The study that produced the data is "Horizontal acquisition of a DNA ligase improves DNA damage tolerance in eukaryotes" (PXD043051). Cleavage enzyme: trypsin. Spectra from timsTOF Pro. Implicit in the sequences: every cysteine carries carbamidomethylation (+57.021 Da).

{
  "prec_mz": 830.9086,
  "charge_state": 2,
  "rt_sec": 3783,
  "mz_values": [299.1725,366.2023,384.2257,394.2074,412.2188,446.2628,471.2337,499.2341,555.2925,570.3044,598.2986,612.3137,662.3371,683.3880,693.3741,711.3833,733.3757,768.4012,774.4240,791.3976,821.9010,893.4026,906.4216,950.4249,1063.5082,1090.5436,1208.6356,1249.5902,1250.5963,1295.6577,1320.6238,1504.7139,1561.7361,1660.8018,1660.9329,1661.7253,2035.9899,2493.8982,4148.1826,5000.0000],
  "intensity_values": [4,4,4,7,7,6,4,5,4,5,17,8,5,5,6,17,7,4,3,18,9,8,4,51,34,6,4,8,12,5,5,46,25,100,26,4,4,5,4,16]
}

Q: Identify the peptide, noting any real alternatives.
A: VGPSAWLGCATDDAIK
Assignment confidence: 0.99
Next best: -

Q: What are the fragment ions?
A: precursor (1660.80), y9 (950.42), y14 (1504.71), y10 (1063.51), y15 (1561.74), b7 (711.38), b6 (598.30), y11 isotope (1250.60), precursor-H2O++ (821.90), y11 (1249.59), y8 (893.40), PSAWLG internal (612.31), b5 (412.22), y7 (733.38), b5-H2O (394.21), y4 (446.26), b7-H2O (693.37), a7 (683.39), a6 (570.30), y6 (662.34), y12 (1320.62), b8 (768.40), PSAWL internal (555.29), a5 (384.23)

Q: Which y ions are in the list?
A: y4, y6, y7, y8, y9, y10, y11, y12, y14 and y15.

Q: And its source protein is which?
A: Ferrochelatase (EDS130_LOCUS1143, A0A813N3G3, Adineta ricciae), residues 311 to 326 (shared; other genes: 9).

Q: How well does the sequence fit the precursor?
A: theoretical_mz=830.9036; error=+6.0 ppm.